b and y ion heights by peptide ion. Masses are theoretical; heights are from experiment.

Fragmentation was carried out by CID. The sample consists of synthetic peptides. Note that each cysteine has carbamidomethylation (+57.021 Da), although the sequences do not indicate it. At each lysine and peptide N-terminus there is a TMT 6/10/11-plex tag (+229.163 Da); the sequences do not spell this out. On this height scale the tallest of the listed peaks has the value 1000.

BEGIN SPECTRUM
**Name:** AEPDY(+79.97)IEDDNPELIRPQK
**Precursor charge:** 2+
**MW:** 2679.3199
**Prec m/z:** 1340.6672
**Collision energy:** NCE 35
      Mass         RA annotation
--------------------------------
   1323.79       1000         y9
   1242.51        950         b8
   1438.82        950        y10
   1357.54        800         b9
    642.33        660         b4
   1209.75        520         y8
   1077.52        440      y15^2
    757.49        280         y4
    983.66        280         y6
    430.25        270         b2
   1471.58        270        b10
   1126.05        240      y16^2
   1553.85        220        y11
   1127.49        210         b7
    601.39        200         y3
    870.57        130         y5
   1923.85        130        b14
   1112.70        110         y7
    998.44        100         b6
   1020.01        100      y14^2
   1682.89         90        y12
   1697.68         90        b12
    885.36         80         b5
   1153.03         70      b17^2
   1795.98         70        y13
   1810.76         60        b13
   1040.48         50      b15^2
    662.40         40       y9^2
    719.91         40      y10^2
   1190.57         40      y17^2
    376.28         30         y1
   1089.00         30      b16^2
   1568.64         30        b11
    527.30         20         b3
    777.43         20      y11^2
    841.95         20      y12^2
    898.49         20      y13^2
    504.33         10         y2
END SPECTRUM

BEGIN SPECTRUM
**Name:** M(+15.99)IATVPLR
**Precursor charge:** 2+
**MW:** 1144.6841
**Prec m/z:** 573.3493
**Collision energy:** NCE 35
      Mass         RA annotation
--------------------------------
    761.44       1000         b5
    769.49        833         y7
    656.41        667         y6
    971.58        500         b7
    175.12        333         y1
    377.21        333         b1
    385.26        333         y3
    484.32        333         y4
    585.37        333         y5
    490.29        167         b2
    662.37        167         b4
END SPECTRUM

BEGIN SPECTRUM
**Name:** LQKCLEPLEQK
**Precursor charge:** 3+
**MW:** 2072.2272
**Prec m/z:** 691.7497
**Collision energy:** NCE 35
      Mass         RA annotation
--------------------------------
    615.87       1000       b6^2
    843.51        470         y5
    551.35        170       b5^2
    785.46        150       b9^2
    494.80        110       b4^2
    504.33        110         y2
    633.38        100         y3
    720.94        100       b8^2
    664.39         90       b7^2
    866.00         80      y10^2
   1230.73         70         b6
    376.28         50         y1
    801.97         50       y9^2
    849.49         50      b10^2
    972.56         50         y6
    746.46         40         y4
    343.25         30         b1
    414.79         30       b3^2
    422.26         30       y5^2
    471.31         20         b2
    486.78         20       y6^2
   1085.64         20         y7
   1101.69         10         b5
   1245.67         10         y8
END SPECTRUM

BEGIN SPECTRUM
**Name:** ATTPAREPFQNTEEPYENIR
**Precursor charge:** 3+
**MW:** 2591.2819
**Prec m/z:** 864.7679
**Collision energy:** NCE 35
      Mass         RA annotation
--------------------------------
    791.40       1000         y6
    901.45        671      b14^2
   1096.03        579      b17^2
   1153.05        487      b18^2
   1146.55        447      y19^2
   1045.50        368      y17^2
    920.45        342         y7
    402.25        329         y3
    836.93        316      b13^2
   1209.59        303      b19^2
    503.30        211         b3
    664.86        211      b10^2
    721.88        211      b11^2
   1031.51        197      b16^2
    478.77        171       b7^2
    414.25        145       b6^2
    772.41        132      b12^2
   1049.49        132         y8
   1264.58        132        y10
   1150.54        118         y9
    301.21        105         b1
    600.83        105       b9^2
   1636.76        105        y13
    671.39         92         b5
    531.29         66         y4
    818.88         66      y13^2
    827.49         66         b6
    694.35         53         y5
    956.54         53         b7
   1200.66         53         b9
    949.98         39      b15^2
   1801.89         39        b14
    288.20         26         y2
    460.73         26       y7^2
    527.30         26       b8^2
    600.36         26         b4
    961.46         26      y15^2
    996.97         26      y16^2
   1392.64         26        y11
   1765.80         26        y14
    396.21         13       y6^2
    632.79         13      y10^2
    770.36         13      y12^2
    883.41         13      y14^2
   1442.76         13        b11
   1672.85         13        b13
END SPECTRUM

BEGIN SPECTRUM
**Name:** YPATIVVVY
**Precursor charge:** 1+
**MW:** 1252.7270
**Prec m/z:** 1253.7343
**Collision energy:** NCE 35
      Mass         RA annotation
--------------------------------
   1072.66       1000         b8
    973.59        980         b7
    874.52        620         b6
    775.46        330         b5
    662.37        160         b4
    393.23         60         b1
    561.32         40         b3
    861.51         40         y8
END SPECTRUM